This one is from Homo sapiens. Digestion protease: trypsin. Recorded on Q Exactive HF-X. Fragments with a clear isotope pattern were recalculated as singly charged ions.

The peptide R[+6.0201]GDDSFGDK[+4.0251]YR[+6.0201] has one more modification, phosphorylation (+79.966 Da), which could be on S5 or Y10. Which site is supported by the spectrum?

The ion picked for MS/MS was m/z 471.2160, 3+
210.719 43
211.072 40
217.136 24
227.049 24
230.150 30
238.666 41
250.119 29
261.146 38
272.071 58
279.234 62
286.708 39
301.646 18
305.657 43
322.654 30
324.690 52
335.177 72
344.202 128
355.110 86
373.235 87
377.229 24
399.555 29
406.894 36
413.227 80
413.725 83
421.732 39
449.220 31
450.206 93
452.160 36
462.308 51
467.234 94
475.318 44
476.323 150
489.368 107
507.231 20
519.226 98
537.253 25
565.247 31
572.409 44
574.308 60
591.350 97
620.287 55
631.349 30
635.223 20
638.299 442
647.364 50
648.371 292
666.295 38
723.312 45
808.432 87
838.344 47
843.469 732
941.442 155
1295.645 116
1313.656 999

With the modification on S5 there is a fit to y2+ at 344.202, y3+ at 476.323 and y5+ at 648.371; with it on Y10 there is not. Site = S5; peptide = R[+6.0201]GDDS[+79.9663]FGDK[+4.0251]YR[+6.0201].

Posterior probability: 0.99
Fragment matches: 230.150 -> y3-NH3++ | 238.666 -> y3++ | 324.690 -> y5++ | 335.177 -> b3+ | 344.202 -> y2+ | 450.206 -> b4+ | 476.323 -> y3+ | 519.226 -> b5-H3PO4+ | 591.350 -> y4+ | 631.349 -> y5-NH3+ | 648.371 -> y5+ | 666.295 -> b6-H3PO4+ | 723.312 -> b7-H3PO4+ | 838.344 -> b8-H3PO4+